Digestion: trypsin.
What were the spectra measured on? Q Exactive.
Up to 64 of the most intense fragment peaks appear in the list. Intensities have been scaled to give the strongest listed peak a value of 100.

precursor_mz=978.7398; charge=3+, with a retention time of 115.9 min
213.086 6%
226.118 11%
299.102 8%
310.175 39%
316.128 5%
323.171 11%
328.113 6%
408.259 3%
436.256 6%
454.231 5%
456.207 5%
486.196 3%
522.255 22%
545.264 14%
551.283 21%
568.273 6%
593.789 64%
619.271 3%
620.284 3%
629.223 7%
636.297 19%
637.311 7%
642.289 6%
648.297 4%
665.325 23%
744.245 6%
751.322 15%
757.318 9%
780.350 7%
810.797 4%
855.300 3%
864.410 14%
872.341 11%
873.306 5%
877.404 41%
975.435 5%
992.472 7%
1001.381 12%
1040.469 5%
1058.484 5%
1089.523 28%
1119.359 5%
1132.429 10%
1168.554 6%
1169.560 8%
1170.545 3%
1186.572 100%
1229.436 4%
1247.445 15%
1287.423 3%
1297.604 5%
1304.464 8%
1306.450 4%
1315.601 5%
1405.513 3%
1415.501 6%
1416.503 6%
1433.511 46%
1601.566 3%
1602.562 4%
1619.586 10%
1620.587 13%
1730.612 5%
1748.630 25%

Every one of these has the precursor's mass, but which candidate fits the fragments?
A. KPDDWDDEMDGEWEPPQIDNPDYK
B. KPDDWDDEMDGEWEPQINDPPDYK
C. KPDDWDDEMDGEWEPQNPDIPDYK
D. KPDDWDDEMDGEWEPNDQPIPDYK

Select A (KPDDWDDEMDGEWEPPQIDNPDYK). Ion types: b and y; matched: 22 for A, 18 for B, 18 for C and 18 for D.

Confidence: high
Interpreted peaks:
310.175 y2
522.255 y4
636.297 y5
751.322 y6
864.410 y7
992.472 y8
1089.523 y9
545.264 y9++
1186.572 y10
593.789 y10++
1315.601 y11
456.207 b4
642.289 b5
757.318 b6
872.341 b7
1001.381 b8
1132.429 b9
1247.445 b10
1304.464 b11
1433.511 b12
1619.586 b13
1748.630 b14
619.271 y5-NH3
975.435 y8-NH3
1168.554 y10-H2O
1169.560 y10-NH3
1297.604 y11-H2O
323.171 b3-H2O
855.300 b7-NH3
1229.436 b10-H2O
1415.501 b12-H2O
1416.503 b12-NH3
1601.566 b13-H2O
1602.562 b13-NH3
1730.612 b14-H2O
1405.513 a12
213.086 int(PD)
226.118 int(PQ)
316.128 int(EW)
328.113 int(PDD)
436.256 int(PPQI)
454.231 int(PQID)
551.283 int(PPQID)
568.273 int(PQIDN)
629.223 int(PDDWD)
665.325 int(PPQIDN)
744.245 int(PDDWDD)
1620.587 b13 13C